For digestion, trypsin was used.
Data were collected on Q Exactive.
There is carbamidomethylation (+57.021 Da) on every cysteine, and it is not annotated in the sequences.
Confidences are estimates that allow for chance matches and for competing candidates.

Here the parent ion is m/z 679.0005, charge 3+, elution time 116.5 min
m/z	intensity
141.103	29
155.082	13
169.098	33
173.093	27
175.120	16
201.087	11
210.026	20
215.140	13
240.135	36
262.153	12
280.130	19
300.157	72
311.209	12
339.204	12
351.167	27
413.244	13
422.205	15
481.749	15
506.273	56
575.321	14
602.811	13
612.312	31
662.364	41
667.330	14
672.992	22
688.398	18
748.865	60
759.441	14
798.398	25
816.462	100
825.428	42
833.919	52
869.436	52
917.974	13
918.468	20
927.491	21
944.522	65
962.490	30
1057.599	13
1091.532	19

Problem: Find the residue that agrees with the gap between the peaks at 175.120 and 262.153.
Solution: Peak-to-peak difference 87.033; matches serine (S), residue mass 87.032.

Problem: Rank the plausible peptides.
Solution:
* EAPAAVYELEHYGVPFSR, very strong

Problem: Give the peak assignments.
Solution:
  141.103 int AP-CO
  169.098 int AP
  173.093 a2
  175.120 y1
  201.087 b2
  240.135 int APA
  262.153 y2
  280.130 b3-H2O
  339.204 int PAAV
  351.167 b4-H2O
  422.205 b5-H2O
  481.749 y8^2
  506.273 y4
  602.811 y10^2
  612.312 y16^3
  662.364 y6
  667.330 y11^2
  748.865 y12^2
  798.398 y13^2
  825.428 y7
  833.919 y14^2
  869.436 y15^2
  917.974 y16^2
  918.468 y16^2 13C
  962.490 y8
  1091.532 y9
Likely interfering peptide: ADLLQGALDVVSR, charge 2, m/z 678.88; its peaks: b3 300.157, b4 413.244, y5 575.321, y6 688.398, y7 759.441, y8 816.462, y9 944.522, y10 1057.599